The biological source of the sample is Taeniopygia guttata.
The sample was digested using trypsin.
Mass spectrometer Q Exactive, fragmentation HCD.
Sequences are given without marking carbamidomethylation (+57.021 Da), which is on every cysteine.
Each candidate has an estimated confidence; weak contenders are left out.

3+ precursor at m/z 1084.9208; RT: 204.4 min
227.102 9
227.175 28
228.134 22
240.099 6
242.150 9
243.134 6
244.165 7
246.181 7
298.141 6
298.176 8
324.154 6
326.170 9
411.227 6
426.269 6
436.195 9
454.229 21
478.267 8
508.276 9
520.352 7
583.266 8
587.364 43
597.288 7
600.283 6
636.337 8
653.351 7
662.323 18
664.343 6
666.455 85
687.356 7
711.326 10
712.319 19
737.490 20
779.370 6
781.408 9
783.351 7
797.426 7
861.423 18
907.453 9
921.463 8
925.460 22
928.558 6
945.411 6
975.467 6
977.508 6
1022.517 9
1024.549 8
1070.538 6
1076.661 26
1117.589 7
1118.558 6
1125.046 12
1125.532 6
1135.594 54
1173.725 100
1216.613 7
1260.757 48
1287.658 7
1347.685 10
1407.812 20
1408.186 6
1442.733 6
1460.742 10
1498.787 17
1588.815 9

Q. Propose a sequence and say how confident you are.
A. LPEALEQGSPLPDLQEQFSPPEIAPPLLVK
Confidence: 0.99

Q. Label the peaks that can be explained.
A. 227.10 is internal PE | 227.18 is internal LL | 242.15 is internal LQ | 243.13 is internal LE | 246.18 is y2 | 298.14 is internal PEA | 298.18 is internal SPL | 324.15 is internal PPE | 326.17 is internal LPD | 411.23 is b4 | 454.23 is internal PDLQ | 508.28 is internal PPEIA | 520.35 is internal PPLLV | 587.36 is y11++ | 653.35 is b6 | 666.46 is y6 | 711.33 is internal PDLQEQ | 737.49 is y7 | 781.41 is b7 | 907.45 is b9-H2O | 925.46 is b9 | 1022.52 is b10 | 1076.66 is y10 | 1117.59 is b11-H2O | 1118.56 is b11-NH3 | 1135.59 is b11 | 1173.73 is y11 | 1260.76 is y12 | 1347.69 is b13 | 1407.81 is y13 | 1442.73 is b14-H2O | 1588.82 is b15

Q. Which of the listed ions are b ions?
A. b4, b6, b7, b9, b10, b11, b13 and b15.

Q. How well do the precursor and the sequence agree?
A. Against the calculated m/z of 1084.9183, the error is +2.3 ppm.

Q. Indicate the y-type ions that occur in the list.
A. y2, y6, y7, y10, y11, y12 and y13.

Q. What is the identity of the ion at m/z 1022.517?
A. You are looking at b10 at m/z 1022.517, which corresponds to the first 10 residues (LPEALEQGSP), charge 1+.